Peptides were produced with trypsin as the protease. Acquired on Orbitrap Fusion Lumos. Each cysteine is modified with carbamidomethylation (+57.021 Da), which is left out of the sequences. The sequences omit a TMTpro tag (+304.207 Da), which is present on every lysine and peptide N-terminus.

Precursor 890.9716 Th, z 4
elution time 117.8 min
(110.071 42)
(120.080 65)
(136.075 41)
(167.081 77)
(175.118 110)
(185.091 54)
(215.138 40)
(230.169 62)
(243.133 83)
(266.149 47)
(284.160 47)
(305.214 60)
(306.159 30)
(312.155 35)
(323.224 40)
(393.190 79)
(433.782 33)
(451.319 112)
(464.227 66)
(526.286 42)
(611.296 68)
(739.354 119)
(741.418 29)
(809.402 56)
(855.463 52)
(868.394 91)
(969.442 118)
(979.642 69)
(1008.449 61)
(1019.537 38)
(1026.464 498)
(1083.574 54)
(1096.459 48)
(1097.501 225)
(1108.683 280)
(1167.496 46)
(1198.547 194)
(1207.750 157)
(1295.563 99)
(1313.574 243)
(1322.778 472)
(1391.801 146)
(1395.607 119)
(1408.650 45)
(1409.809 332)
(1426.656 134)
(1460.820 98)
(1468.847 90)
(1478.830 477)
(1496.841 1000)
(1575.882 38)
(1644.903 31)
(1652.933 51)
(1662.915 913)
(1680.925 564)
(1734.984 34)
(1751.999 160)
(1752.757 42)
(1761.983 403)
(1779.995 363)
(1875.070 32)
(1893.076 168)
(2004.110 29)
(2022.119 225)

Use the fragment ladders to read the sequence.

Neutral mass 3559.857 Da (precursor m/z 890.9716, 4+).

The y series is read from the C-terminus and starts from water plus a proton (19.018):
y1 175.118: +156.100 = R
y2 306.159: +131.041 = M
y3 393.190: +87.031 = S
y4 464.227: +71.037 = A
y5 611.296: +147.069 = F
y6 739.354: +128.058 = Q
y7 868.394: +129.040 = E
y8 969.442: +101.048 = T
y9 1026.464: +57.022 = G
y10 1097.501: +71.037 = A
y11 1198.547: +101.046 = T
y12 1313.574: +115.027 = D
y13 1426.656: +113.082 = L/I
The whole peptide (MH+) lies 2134.21 above the last y ion, matching unidentified residues

b ladder from the N-terminus, baseline proton = 1.007:
b(n) 979.642: +978.635 = unidentified residues
b(n) 1108.683: +129.041 = E
b(n) 1207.750: +99.067 = V
b(n) 1322.778: +115.028 = D
b(n) 1409.809: +87.031 = S
b(n) 1496.841: +87.032 = S
b(n) 1680.925: +184.084 = tentatively P + S, order unknown
b(n) 1779.995: +99.070 = V
b(n) 1893.076: +113.081 = L/I
b(n) 2022.119: +129.043 = E

Across the two ladders, b 2022.119 to the complement of y 1426.656: 113.10 = L/I

Partial sequence: <gap 978.635>EVDSS<gap 184.084>VLELLDTAGTEQFASMR. I and L are not distinguished.

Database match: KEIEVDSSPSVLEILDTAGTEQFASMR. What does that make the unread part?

978.635: [+304.2071]-K[+304.2071]EI, 978.636 by calculation
184.084: PS, 184.085 by calculation
The peptide's calculated mass is 3559.858 Da.

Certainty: 99%
Peak labels:
imm. F 120.080
SP-H2O internal 167.081
y1 175.118
SP internal 185.091
EI-CO internal 215.138
EI internal 243.133
PSV-H2O internal 266.149
PSV internal 284.160
tag ion 305.214
y2 306.159
y3 393.190
b2(2+) 433.782
y4 464.227
PSVLE internal 526.286
y5 611.296
y6 739.354
y7 868.394
y8 969.442
b3 979.642
y9-H2O 1008.449
y9 1026.464
y10 1097.501
b4 1108.683
y11 1198.547
b5 1207.750
y12-H2O 1295.563
y12 1313.574
b6 1322.778
b7-H2O 1391.801
y13-H2O 1408.650
b7 1409.809
y13 1426.656
a8 1468.847
b8-H2O 1478.830
b8 1496.841
b9-H2O 1575.882
a10 1652.933
b10-H2O 1662.915
b10 1680.925
a11 1751.999
b11-H2O 1761.983
b11 1779.995
b12-H2O 1875.070
b12 1893.076
b13-H2O 2004.110
b13 2022.119